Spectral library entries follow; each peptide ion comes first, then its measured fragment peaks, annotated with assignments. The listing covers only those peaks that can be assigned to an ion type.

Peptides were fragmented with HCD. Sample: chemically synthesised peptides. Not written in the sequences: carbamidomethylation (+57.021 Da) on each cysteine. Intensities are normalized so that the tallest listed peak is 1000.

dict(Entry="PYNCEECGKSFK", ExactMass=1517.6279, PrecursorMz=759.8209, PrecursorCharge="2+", peaks={129.102: (145, "y1-H2O"), 130.086: (53, "y1-NH3"), 136.076: (49, "immonium Y"), 147.113: (172, "y1"), 233.128: (804, "a2"), 261.123: (495, "b2"), 275.081: (38, "int(NC)"), 278.113: (47, "int(YN)"), 294.181: (173, "y2"), 375.166: (345, "b3"), 381.213: (429, "y3"), 507.202: (36, "a4"), 509.310: (50, "y4"), 535.197: (103, "b4"), 566.330: (147, "y5"), 572.740: (56, "y9(2+)"), 604.231: (80, "b10-H2O(2+)"), 613.235: (82, "b10(2+)"), 620.761: (35, "y10-H2O(2+)"), 621.254: (107, "y10-NH3(2+)"), 629.763: (690, "y10(2+)"), 664.239: (156, "b5"), 677.764: (100, "b11-H2O(2+)"), 686.771: (116, "b11(2+)"), 702.289: (33, "y11-H2O(2+)"), 702.783: (75, "y11-NH3(2+)"), 711.295: (709, "y11(2+)"), 726.361: (266, "y6"), 750.816: (684, "precursor-H2O(2+)"), 751.312: (1000, "precursor-NH3(2+)"), 793.285: (158, "b6"), 837.391: (45, "y7-H2O"), 855.403: (259, "y7"), 953.312: (69, "b7"), 966.433: (35, "y8-H2O"), 984.445: (233, "y8"), 1138.432: (183, "b9"), 1144.475: (388, "y9"), 1225.469: (92, "b10"), 1240.500: (52, "y10-H2O"), 1241.498: (117, "y10-NH3"), 1258.519: (764, "y10"), 1354.507: (32, "b11-H2O"), 1372.532: (91, "b11"), 1421.573: (184, "y11")})
P(correct): 99%

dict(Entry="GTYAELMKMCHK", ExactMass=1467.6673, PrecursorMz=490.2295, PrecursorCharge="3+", peaks={110.071: (265, "immonium H"), 129.102: (330, "y1-H2O"), 130.086: (90, "y1-NH3"), 131.082: (303, "a2"), 136.076: (1000, "immonium Y"), 141.066: (63, "b2-H2O"), 147.113: (123, "y1"), 159.077: (162, "b2"), 173.092: (102, "int(AE-CO)"), 201.087: (203, "int(AE)"), 207.113: (318, "int(YA-CO)"), 215.139: (86, "int(EL-CO)"), 235.107: (284, "int(YA)"), 243.134: (59, "int(EL)"), 260.142: (61, "int(MK)"), 266.161: (110, "y2-H2O"), 284.172: (151, "y2"), 298.097: (76, "int(CH)"), 304.128: (67, "b3-H2O"), 314.171: (126, "int(AEL)"), 352.171: (46, "y5(2+)"), 364.150: (174, "int(YAE)"), 417.692: (60, "y6(2+)"), 426.191: (46, "y3-H2O"), 429.136: (52, "int(MCH)"), 444.201: (163, "y3"), 474.234: (96, "y7(2+)"), 477.232: (40, "int(YAEL)"), 529.751: (104, "y8-H2O(2+)"), 538.755: (69, "y8(2+)"), 557.233: (114, "y4-H2O"), 565.266: (35, "y9-H2O(2+)"), 574.274: (156, "y9(2+)"), 575.242: (273, "y4"), 655.807: (55, "y10(2+)"), 703.337: (258, "y5"), 834.378: (272, "y6"), 947.463: (123, "y7"), 1076.498: (52, "y8"), 1147.539: (33, "y9")})
P(correct): 99%

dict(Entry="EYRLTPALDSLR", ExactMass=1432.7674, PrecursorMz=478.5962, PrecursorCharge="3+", peaks={136.076: (22, "immonium Y"), 141.102: (94, "int(PA-CO)"), 158.093: (28, "y1-NH3"), 169.097: (114, "int(PA)"), 175.119: (148, "y1"), 201.123: (37, "int(SL)"), 229.118: (31, "int(LD)"), 265.118: (25, "a2"), 271.176: (39, "y2-NH3"), 288.203: (53, "y2"), 302.177: (23, "y5(2+)"), 323.171: (100, "b5-H2O(2+)"), 358.208: (29, "y3-NH3"), 371.698: (155, "b6-H2O(2+)"), 375.235: (566, "y3"), 380.703: (98, "b6(2+)"), 386.222: (231, "y7(2+)"), 397.208: (37, "int(PALD)"), 407.216: (22, "b7-H2O(2+)"), 416.222: (38, "b7(2+)"), 431.204: (168, "b3-H2O"), 449.214: (81, "b3"), 472.252: (43, "y4-H2O"), 473.236: (44, "y4-NH3"), 490.262: (1000, "y4"), 534.304: (60, "a4"), 544.288: (147, "b4-H2O"), 562.298: (58, "b4"), 571.340: (21, "y10(2+)"), 585.337: (23, "y5-H2O"), 586.324: (21, "y5-NH3"), 603.346: (766, "y5"), 635.351: (115, "a5"), 645.336: (357, "b5-H2O"), 652.871: (22, "y11(2+)"), 663.346: (389, "b5"), 674.383: (424, "y6"), 771.436: (303, "y7"), 803.441: (156, "a7"), 813.425: (130, "b7-H2O"), 831.436: (362, "b7")})
P(correct): 99%

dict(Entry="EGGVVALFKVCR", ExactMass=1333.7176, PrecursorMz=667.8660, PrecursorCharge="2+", peaks={120.081: (48, "immonium F"), 169.061: (46, "b2-H2O"), 171.113: (26, "int(VA)"), 175.120: (73, "y1"), 187.071: (23, "b2"), 214.118: (47, "int(GGV)"), 226.083: (42, "b3-H2O"), 244.093: (276, "b3"), 256.165: (22, "int(GVV)"), 276.171: (30, "int(FK)"), 284.199: (23, "int(VAL)"), 313.186: (50, "int(GGVV)"), 315.166: (281, "a4"), 325.151: (210, "b4-H2O"), 335.149: (82, "y2"), 343.161: (310, "b4"), 411.737: (52, "y6(2+)"), 414.236: (53, "a5"), 424.219: (149, "b5-H2O"), 434.218: (141, "y3"), 442.229: (68, "b5"), 447.255: (157, "y7(2+)"), 485.271: (47, "a6"), 495.257: (98, "b6-H2O"), 496.789: (237, "y8(2+)"), 513.265: (77, "b6"), 545.290: (18, "y4-NH3"), 546.326: (42, "y9(2+)"), 562.313: (254, "y4"), 574.834: (72, "y10(2+)"), 603.344: (71, "y11(2+)"), 608.341: (22, "b7-H2O"), 626.352: (29, "b7"), 658.860: (244, "precursor-H2O(2+)"), 692.355: (26, "y5-NH3"), 709.381: (589, "y5"), 805.441: (20, "y6-NH3"), 822.465: (542, "y6"), 876.471: (40, "y7-NH3"), 893.503: (1000, "y7"), 975.543: (23, "y8-NH3"), 992.571: (656, "y8"), 1091.638: (23, "y9"), 1148.654: (26, "y10")})
P(correct): 99%

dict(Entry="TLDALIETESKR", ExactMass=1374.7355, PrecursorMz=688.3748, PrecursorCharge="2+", peaks={175.119: (265, "y1"), 187.144: (790, "a2"), 189.087: (360, "int(ES-CO)"), 215.139: (320, "b2"), 217.081: (380, "int(ES)"), 300.155: (156, "int(LDA)"), 330.166: (524, "b3"), 373.208: (72, "a4"), 383.192: (201, "b4-H2O"), 390.245: (100, "y3"), 401.203: (422, "b4"), 486.293: (112, "a5"), 496.278: (184, "b5-H2O"), 514.286: (173, "b5"), 519.288: (93, "y4"), 523.796: (93, "y9(2+)"), 581.312: (159, "y10(2+)"), 620.334: (340, "y5"), 637.848: (79, "y11(2+)"), 679.364: (155, "precursor-H2O(2+)"), 679.857: (339, "precursor-NH3(2+)"), 731.366: (124, "y6-H2O"), 749.379: (796, "y6"), 862.462: (1000, "y7"), 975.547: (424, "y8"), 1046.589: (247, "y9"), 1161.611: (601, "y10")})
P(correct): 99%

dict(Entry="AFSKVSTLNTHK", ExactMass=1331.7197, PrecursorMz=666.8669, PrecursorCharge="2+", peaks={110.071: (337, "immonium H"), 120.081: (184, "immonium F"), 129.102: (759, "y1-H2O"), 130.086: (53, "y1-NH3"), 147.113: (122, "y1"), 191.118: (345, "a2"), 198.123: (143, "int(SK-H2O)"), 216.134: (671, "int(SK)"), 219.113: (288, "b2"), 239.114: (61, "int(TH)"), 266.162: (121, "y2-H2O"), 284.173: (217, "y2"), 297.191: (73, "int(SKV-H2O)"), 306.144: (101, "b3"), 315.201: (78, "int(SKV)"), 363.201: (52, "int(FSK)"), 385.218: (88, "y3"), 416.229: (62, "b4-H2O"), 434.239: (71, "b4"), 481.245: (436, "y4-H2O"), 499.261: (140, "y4"), 514.300: (173, "y9(2+)"), 533.316: (302, "b5"), 548.808: (84, "y10-H2O(2+)"), 549.302: (64, "y10-NH3(2+)"), 557.814: (283, "y10(2+)"), 594.328: (86, "y5-H2O"), 612.347: (95, "y5"), 631.352: (121, "y11(2+)"), 657.863: (294, "precursor-H2O(2+)"), 713.396: (163, "y6"), 782.414: (138, "y7-H2O"), 800.426: (1000, "y7"), 881.481: (98, "y8-H2O"), 899.494: (832, "y8"), 1027.589: (122, "y9"), 1049.559: (73, "b10"), 1114.618: (276, "y10")})
P(correct): 99%